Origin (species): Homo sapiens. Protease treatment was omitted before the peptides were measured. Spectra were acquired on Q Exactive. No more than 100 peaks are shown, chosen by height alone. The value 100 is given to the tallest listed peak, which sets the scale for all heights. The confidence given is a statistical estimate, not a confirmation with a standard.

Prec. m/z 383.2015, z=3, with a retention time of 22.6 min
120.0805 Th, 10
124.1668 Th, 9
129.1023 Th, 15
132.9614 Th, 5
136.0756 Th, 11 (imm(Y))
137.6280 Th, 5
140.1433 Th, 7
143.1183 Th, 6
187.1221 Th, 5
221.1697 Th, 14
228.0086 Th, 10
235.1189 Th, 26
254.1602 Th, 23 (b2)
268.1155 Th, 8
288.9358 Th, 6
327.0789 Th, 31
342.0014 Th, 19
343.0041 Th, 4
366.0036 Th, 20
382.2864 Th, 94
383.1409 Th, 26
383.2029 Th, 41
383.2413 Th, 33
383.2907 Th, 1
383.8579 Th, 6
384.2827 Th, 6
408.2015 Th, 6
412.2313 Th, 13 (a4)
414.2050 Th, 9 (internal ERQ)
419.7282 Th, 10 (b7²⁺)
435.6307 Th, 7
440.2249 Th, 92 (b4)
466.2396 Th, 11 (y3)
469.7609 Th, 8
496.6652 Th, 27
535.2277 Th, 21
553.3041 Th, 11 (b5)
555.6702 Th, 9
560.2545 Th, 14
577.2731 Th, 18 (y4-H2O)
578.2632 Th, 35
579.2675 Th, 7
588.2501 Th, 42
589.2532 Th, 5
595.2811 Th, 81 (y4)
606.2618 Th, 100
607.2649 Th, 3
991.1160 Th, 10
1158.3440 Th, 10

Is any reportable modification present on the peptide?
Nope.

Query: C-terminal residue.
Y = tyrosine.

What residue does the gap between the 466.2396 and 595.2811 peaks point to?
The interval measures 129.0415 and matches glutamate (E), residue mass 129.0426.

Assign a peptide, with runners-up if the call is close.
RPEGIERQY, probability 99%